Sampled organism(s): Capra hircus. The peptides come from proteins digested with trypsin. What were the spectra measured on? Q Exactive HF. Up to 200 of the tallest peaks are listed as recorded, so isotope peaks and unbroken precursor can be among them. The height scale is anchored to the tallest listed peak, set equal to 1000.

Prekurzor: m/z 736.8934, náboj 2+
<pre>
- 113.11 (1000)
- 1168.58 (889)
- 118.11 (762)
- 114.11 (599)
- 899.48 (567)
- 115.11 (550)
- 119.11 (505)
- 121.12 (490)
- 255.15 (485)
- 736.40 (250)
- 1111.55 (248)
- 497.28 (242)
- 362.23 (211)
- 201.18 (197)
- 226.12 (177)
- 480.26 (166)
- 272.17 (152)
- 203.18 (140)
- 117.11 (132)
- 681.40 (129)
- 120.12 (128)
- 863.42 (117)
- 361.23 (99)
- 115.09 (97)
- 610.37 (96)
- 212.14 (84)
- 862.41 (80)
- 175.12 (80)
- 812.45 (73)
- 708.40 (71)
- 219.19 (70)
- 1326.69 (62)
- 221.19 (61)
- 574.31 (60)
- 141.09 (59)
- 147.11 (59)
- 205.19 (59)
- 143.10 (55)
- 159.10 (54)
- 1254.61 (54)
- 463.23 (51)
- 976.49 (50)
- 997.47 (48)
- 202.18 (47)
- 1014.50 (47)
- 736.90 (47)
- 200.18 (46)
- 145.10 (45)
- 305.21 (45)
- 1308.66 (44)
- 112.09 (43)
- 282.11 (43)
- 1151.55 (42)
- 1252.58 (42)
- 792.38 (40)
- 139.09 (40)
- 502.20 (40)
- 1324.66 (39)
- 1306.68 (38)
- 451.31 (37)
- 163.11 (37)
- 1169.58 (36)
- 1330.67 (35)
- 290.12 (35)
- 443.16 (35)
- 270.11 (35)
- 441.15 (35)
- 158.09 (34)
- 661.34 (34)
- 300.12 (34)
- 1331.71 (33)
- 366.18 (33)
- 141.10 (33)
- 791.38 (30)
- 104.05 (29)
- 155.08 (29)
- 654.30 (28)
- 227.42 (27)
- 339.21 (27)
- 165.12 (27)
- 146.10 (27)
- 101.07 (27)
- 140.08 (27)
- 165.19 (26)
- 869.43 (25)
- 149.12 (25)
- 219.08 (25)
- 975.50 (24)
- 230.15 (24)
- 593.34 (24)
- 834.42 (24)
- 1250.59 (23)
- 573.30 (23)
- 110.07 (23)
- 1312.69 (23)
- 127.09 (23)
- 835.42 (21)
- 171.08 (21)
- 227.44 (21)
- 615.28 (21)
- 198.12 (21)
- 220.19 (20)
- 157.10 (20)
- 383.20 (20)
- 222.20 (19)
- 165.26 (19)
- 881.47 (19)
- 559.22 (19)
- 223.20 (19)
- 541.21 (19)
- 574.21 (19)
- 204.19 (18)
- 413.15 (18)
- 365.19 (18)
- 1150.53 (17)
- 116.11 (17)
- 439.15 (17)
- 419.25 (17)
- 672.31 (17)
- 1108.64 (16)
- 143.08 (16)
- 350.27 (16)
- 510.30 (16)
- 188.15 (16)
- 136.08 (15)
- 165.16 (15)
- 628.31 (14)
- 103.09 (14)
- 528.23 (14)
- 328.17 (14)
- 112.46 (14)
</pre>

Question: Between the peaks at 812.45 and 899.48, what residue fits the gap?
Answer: Spacing 87.03 -> serine (S), residue mass 87.03.

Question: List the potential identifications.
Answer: [iTRAQ8plex]-GPDSMALPQPR
Estimated probability: 0.99

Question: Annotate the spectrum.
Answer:
| m/z | ion |
|---|---|
| 101.07 | immonium Q |
| 104.05 | immonium M |
| 112.09 | immonium R-NH3 |
| 113.11 | reporter |
| 114.11 | reporter |
| 115.11 | reporter |
| 116.11 | reporter |
| 117.11 | reporter |
| 118.11 | reporter |
| 119.11 | reporter |
| 120.12 | reporter |
| 121.12 | reporter |
| 158.09 | y1-NH3 |
| 175.12 | y1 |
| 198.12 | PQ-CO internal |
| 219.08 | SM internal |
| 226.12 | PQ internal |
| 255.15 | y2-NH3 |
| 272.17 | y2 |
| 290.12 | SMA internal |
| 305.21 | tag ion |
| 362.23 | b1 |
| 383.20 | y3-NH3 |
| 480.26 | y4-NH3 |
| 497.28 | y4 |
| 502.20 | PDSMA internal |
| 574.31 | b3 |
| 593.34 | y5-NH3 |
| 610.37 | y5 |
| 615.28 | PDSMAL internal |
| 661.34 | b4 |
| 681.40 | y6 |
| 736.90 | precursor++ |
| 792.38 | b5 |
| 812.45 | y7 |
| 863.42 | b6 |
| 881.47 | y8-H2O |
| 899.48 | y8 |
| 976.49 | b7 |
| 997.47 | y9-NH3 |
| 1014.50 | y9 |
| 1111.55 | y10 |